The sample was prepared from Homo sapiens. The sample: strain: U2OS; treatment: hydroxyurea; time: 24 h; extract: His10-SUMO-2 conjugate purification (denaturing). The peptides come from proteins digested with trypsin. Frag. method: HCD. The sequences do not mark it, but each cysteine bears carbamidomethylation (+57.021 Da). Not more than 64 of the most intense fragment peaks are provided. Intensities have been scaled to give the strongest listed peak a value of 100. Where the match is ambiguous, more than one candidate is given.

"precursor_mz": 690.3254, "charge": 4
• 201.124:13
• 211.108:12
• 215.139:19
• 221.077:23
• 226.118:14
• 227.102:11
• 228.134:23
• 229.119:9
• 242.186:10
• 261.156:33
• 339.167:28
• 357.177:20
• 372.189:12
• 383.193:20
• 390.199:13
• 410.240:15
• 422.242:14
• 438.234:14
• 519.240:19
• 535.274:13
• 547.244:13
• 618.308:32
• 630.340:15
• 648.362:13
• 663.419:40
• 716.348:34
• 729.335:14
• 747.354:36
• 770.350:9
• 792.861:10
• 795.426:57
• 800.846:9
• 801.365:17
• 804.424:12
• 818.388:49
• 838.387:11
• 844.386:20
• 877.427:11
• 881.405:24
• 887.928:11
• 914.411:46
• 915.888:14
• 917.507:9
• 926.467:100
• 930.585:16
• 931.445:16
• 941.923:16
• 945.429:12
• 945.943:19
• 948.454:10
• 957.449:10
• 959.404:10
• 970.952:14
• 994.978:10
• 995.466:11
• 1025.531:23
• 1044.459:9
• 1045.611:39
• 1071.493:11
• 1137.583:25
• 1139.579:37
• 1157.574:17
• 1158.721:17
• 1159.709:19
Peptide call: VQEFEHVN[Deamidated]GRWSMPELAEVEENK, secure, 99%
Modifications: deamidation on N8
Elemental formula: C120H180N32O41S
Calculated monoisotopic mass: 2757.2704 Da
Matched intensity: 36%
Backbone bonds with an ion: 13 of 22
Protein's organism: Homo sapiens
Precursor neutral mass: 2757.272 Da
Order taken from the database: V1-Q2, F4-H6, G9-M13, P14-E15, N22-K23
Fragment annotation: 211.11 = b_2-NH3; 228.13 = b_2; 261.16 = y_2; 339.17 = b_3-H2O; 357.18 = b_3; 372.19 = y_3-H2O; 390.20 = y_3; 519.24 = y_4; 618.31 = y_5; 729.34 = y_6-H2O; 747.35 = y_6; 770.35 = b_6; 792.86 = b_13-NH3++; 801.37 = b_13++; 818.39 = y_7; 844.39 = y_21+++; 887.93 = y_15++; 914.41 = b_15++; 945.43 = y_16++; 970.95 = b_16++; 994.98 = y_17++; 1157.57 = y_10